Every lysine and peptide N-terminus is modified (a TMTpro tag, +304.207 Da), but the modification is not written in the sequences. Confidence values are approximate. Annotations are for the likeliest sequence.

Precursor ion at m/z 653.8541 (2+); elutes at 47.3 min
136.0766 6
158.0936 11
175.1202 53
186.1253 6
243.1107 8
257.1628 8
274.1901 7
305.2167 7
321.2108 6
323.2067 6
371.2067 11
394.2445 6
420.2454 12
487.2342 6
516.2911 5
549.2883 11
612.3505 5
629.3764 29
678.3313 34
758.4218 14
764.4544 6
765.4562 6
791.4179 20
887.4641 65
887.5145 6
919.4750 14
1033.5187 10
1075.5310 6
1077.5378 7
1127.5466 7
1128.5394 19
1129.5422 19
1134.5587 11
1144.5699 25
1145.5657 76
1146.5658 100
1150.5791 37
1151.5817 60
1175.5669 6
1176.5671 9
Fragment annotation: 158.09 [y1-NH3]; 175.12 [y1]; 243.11 [internal QN]; 257.16 [y2-NH3]; 274.19 [y2]; 305.22 [cleaved tag]; 371.21 [y3-NH3]; 420.25 [b1]; 516.29 [y4]; 549.29 [b2]; 612.35 [y5-NH3]; 629.38 [y5]; 678.33 [b3]; 758.42 [y6]; 791.42 [b4]; 887.46 [y7]; 919.48 [b5]; 1033.52 [b6]
Leading candidate: DEELQNVR
Confidence: confident, 99%
Mods: only the fixed ones | Formula: C48[13C]7H92N14[15N]2O20 | Error: +6.7 ppm | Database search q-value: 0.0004 | Protein match: GRIP1-associated protein 1 (Gripap1, Q8VD04) | Protein's organism: Mus musculus | Observed mass: 1305.694 Da | Stretches of unproven order: none

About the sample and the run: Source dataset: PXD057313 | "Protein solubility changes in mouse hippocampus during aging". The sample was sourced from Mus musculus. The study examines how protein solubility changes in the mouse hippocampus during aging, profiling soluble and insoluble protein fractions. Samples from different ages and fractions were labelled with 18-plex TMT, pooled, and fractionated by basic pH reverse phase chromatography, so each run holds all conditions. The peptides result from digestion with trypsin. Instrument used: Orbitrap Exploris 480. Fragmentation used: HCD.